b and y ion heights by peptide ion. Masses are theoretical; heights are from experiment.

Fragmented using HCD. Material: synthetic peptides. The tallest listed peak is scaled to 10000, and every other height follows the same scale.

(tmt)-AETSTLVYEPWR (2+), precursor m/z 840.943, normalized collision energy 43
175.119, 7598 [y(1)] / 301.207, 4199 [b(1)] / 361.198, 500 [y(2)] / 430.250, 4099 [b(2)] / 458.251, 10000 [y(3)] /
531.298, 2200 [b(3)] / 587.294, 600 [y(4)] / 618.330, 2600 [b(4)] / 719.377, 6299 [b(5)] / 750.357, 1000 [y(5)] /
832.461, 6602 [b(6)] / 849.425, 400 [y(6)] / 931.530, 3501 [b(7)] / 962.509, 400 [y(7)] / 1063.557, 500 [y(8)] /
1094.593, 600 [b(8)] / 1150.589, 500 [y(9)] / 1223.636, 700 [b(9)] / 1251.637, 900 [y(10)] / 1380.679, 300 [y(11)] /
1506.768, 400 [b(11)]

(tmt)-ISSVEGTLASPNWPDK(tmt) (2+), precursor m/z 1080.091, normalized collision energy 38
343.254, 3301 [b(1)] / 376.276, 9102 [y(1)] / 430.286, 2300 [b(2)] / 491.303, 600 [y(2)] / 517.318, 3501 [b(3)] /
588.355, 10000 [y(3)] / 616.387, 2100 [b(4)] / 745.429, 3101 [b(5)] / 774.435, 2000 [y(4)] / 802.451, 1300 [b(6)] /
888.478, 300 [y(5)] / 903.498, 3301 [b(7)] / 985.530, 3701 [y(6)] / 1016.583, 2100 [b(8)] / 1072.562, 1200 [y(7)] /
1087.620, 2400 [b(9)] / 1143.600, 500 [y(8)] / 1174.652, 2100 [b(10)] / 1256.684, 300 [y(9)] / 1385.747, 500 [b(12)] /
1543.795, 400 [y(12)]

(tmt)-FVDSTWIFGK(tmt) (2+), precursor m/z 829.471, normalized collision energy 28
376.276, 1300 [y(1)] / 377.239, 3401 [b(1)] / 433.297, 3899 [y(2)] / 476.307, 2800 [b(2)] / 580.366, 5698 [y(3)] /
591.334, 10000 [b(3)] / 678.366, 1500 [b(4)] / 693.450, 2800 [y(4)] / 779.414, 2900 [b(5)] / 879.529, 2400 [y(5)] /
965.493, 2500 [b(6)] / 980.577, 800 [y(6)] / 1067.609, 6499 [y(7)] / 1078.577, 3101 [b(7)] / 1182.636, 1899 [y(8)] /
1225.646, 1300 [b(8)] / 1281.704, 1899 [y(9)]

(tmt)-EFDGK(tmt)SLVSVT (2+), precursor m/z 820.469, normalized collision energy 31
306.166, 100 [y(3)] / 359.213, 1200 [b(1)] / 506.281, 400 [b(2)] / 518.297, 500 [b(5)(2+)] / 561.813, 1500 [b(6)(2+)] /
618.355, 5801 [b(7)(2+)] / 621.308, 4900 [b(3)] / 667.890, 8398 [b(8)(2+)] / 678.330, 100 [b(4)] / 711.406, 10000 [b(9)(2+)] /
760.940, 6602 [b(10)(2+)] / 1019.630, 3401 [y(8)] / 1035.588, 300 [b(5)] / 1134.657, 500 [y(9)] / 1235.704, 300 [b(7)] /
1281.725, 1000 [y(10)] / 1334.772, 300 [b(8)]

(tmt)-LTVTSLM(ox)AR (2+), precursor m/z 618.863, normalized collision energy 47
175.119, 10000 [y(1)] / 246.156, 4199 [y(2)] / 343.254, 5498 [b(1)] / 444.302, 4600 [b(2)] / 543.370, 2500 [b(3)] /
644.418, 2200 [b(4)] / 731.450, 2500 [b(5)] / 844.534, 500 [b(6)]